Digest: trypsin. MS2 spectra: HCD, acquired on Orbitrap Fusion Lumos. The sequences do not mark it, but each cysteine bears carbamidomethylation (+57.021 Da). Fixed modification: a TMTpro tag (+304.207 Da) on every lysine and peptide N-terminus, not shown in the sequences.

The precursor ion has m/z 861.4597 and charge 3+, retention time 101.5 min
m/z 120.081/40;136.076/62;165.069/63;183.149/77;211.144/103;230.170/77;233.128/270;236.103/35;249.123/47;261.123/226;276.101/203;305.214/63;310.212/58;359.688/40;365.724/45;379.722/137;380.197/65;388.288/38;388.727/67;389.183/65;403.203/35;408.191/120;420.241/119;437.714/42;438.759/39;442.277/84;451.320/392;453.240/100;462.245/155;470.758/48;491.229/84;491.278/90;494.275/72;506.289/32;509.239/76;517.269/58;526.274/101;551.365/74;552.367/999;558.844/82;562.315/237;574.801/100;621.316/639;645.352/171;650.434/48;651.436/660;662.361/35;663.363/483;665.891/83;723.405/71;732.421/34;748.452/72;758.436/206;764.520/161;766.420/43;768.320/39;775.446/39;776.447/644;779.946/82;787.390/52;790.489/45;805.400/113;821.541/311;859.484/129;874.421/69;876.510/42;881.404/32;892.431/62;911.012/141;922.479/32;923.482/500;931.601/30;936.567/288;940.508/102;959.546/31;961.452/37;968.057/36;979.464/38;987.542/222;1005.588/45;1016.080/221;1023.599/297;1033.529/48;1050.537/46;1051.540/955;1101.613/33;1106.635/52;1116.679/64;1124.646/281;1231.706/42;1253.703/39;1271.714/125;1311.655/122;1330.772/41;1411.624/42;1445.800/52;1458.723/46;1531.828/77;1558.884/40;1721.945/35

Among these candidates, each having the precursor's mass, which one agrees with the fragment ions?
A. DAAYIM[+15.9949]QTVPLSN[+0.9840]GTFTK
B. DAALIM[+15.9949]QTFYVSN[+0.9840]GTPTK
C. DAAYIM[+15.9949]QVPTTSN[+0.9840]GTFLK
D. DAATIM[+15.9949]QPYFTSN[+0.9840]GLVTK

Option: D; peptide: DAATIM[+15.9949]QPYFTSN[+0.9840]GLVTK. Matched ions (b and y): 5 for A, 5 for B, 4 for C and 20 for D.

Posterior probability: 99%
Peak assignments: 120.081 [imm(F)], 136.076 [imm(Y)], 233.128 [int. PY-CO], 249.123 [int. FT], 261.123 [int. PY], 276.101 [int. M[+15.9949]Q], 305.214 [whole tag], 389.183 [int. IM[+15.9949]Q], 408.191 [int. PYF], 420.241 [b1], 451.320 [y1], 491.278 [b2], 509.239 [int. PYFT], 552.367 [y2], 562.315 [b3], 645.352 [b4-H2O], 651.436 [y3], 663.363 [b4], 748.452 [a5], 758.436 [b5-H2O], 764.520 [y4], 766.420 [y11++], 776.447 [b5], 821.541 [y5], 859.484 [b6-CH4SO], 923.482 [b6], 936.567 [y6], 987.542 [b7-CH4SO], 1005.588 [y7-H2O], 1023.599 [y7], 1033.529 [b7-H2O], 1051.540 [b7], 1106.635 [y8-H2O], 1124.646 [y8], 1253.703 [y9-H2O], 1271.714 [y9], 1311.655 [b9], 1458.723 [b10], 1531.828 [y11]